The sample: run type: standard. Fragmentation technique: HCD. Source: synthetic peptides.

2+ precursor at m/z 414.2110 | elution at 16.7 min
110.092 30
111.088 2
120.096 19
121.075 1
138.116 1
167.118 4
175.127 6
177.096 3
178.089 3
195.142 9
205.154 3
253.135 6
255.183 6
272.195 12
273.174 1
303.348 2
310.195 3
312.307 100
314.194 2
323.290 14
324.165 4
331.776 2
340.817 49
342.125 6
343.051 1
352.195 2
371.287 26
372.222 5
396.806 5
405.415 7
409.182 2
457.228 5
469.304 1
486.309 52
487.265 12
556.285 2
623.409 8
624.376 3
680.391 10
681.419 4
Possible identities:
1) FGHDVPR 60%
Precursor neutral mass: 826.407 Da
Peaks accounted for: no ion series assigned